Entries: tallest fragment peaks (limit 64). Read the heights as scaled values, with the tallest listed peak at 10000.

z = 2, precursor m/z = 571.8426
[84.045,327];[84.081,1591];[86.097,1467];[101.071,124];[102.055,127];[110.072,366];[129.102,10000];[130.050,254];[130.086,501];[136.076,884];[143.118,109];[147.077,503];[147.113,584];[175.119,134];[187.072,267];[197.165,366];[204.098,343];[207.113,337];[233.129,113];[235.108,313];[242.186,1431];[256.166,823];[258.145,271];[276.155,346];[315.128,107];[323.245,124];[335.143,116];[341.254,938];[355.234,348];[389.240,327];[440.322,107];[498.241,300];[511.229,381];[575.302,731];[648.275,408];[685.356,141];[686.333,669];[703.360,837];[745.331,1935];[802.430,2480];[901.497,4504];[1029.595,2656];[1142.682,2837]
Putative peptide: IKVVQGELEK (very high)
Modifications: none | Elemental formula: C51H91N13O16 | Monoisotopic mass: 1141.6707 Da | Mass error: -0.0 ppm | Intensity explained: 81% | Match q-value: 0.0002 | Order not shown by the fragments: G6-E7
Peak identities:
[84.045,327] immonium E-H2O;[84.081,1591] immonium K-NH3;[86.097,1467] immonium L/I;[101.071,124] immonium Q;[102.055,127] immonium E;[110.072,366] unknown;[129.102,10000] y1-H2O+;[130.050,254] unknown;[130.086,501] y1-NH3+;[136.076,884] unknown;[143.118,109] unknown;[147.077,503] unknown;[147.113,584] y1+;[175.119,134] unknown;[187.072,267] int. GE;[197.165,366] unknown;[204.098,343] unknown;[207.113,337] unknown;[233.129,113] unknown;[235.108,313] unknown;[242.186,1431] b2+;[256.166,823] unknown;[258.145,271] y2-H2O+;[276.155,346] y2+;[315.128,107] int. QGE;[323.245,124] b3-H2O+;[335.143,116] unknown;[341.254,938] b3+;[355.234,348] unknown;[389.240,327] y3+;[440.322,107] b4+;[498.241,300] unknown;[511.229,381] unknown;[575.302,731] y5+;[648.275,408] unknown;[685.356,141] y6-H2O+;[686.333,669] y6-NH3+;[703.360,837] y6+;[745.331,1935] unknown;[802.430,2480] y7+;[901.497,4504] y8+;[1029.595,2656] y9+;[1142.682,2837] precursor+

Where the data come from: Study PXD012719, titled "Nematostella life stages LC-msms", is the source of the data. Source organism: Nematostella vectensis. Digestion: trypsin. MS used: Q Exactive. These are deconvoluted peaks, so an ion of higher charge, the precursor included, can appear at its 1+ m/z.